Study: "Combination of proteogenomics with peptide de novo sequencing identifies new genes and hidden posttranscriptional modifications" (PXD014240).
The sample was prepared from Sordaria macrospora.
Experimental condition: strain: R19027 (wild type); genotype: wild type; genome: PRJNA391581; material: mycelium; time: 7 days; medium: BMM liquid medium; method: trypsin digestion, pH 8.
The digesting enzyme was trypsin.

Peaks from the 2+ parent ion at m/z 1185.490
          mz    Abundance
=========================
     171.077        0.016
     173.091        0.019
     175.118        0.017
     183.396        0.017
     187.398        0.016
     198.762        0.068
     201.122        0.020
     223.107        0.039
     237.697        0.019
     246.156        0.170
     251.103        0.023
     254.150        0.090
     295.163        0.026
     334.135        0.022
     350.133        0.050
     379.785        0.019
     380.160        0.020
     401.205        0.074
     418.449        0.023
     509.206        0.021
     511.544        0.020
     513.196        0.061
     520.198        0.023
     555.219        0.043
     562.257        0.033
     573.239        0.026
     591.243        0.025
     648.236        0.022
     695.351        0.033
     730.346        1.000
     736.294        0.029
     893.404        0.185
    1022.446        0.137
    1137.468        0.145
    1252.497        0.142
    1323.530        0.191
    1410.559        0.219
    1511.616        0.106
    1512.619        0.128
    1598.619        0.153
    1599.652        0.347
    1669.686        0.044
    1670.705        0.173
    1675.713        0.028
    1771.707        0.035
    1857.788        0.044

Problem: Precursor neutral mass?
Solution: Subtract 1.00728 from the m/z and multiply the result by 2: 2368.965 Da.

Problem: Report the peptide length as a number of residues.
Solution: The peptide is 22 residues long.

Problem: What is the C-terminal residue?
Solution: Arginine, written R.

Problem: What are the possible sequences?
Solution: YSFDSTASTSADDEYPASNDAR 0.99

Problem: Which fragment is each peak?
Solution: 173.09 -> internal TA, 175.12 -> y1, 223.11 -> a2, 246.16 -> y2, 251.10 -> b2, 350.13 -> internal SFD, 380.16 -> b3-H2O, 513.20 -> b4, 562.26 -> y5, 730.35 -> y7, 893.40 -> y8, 1022.45 -> y9, 1137.47 -> y10, 1252.50 -> y11, 1323.53 -> y12, 1410.56 -> y13, 1511.62 -> y14, 1512.62 -> y14 13C, 1598.62 -> y15, 1669.69 -> y16, 1857.79 -> y18

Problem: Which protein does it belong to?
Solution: PH domain-containing protein (SMACR_05397, A0A8S8ZP47), residues 611 to 632.

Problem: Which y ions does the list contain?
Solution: y1, y2, y5, y7, y8, y9, y10, y11, y12, y13, y14, y15, y16 and y18.

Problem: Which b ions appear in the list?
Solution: b2 and b4.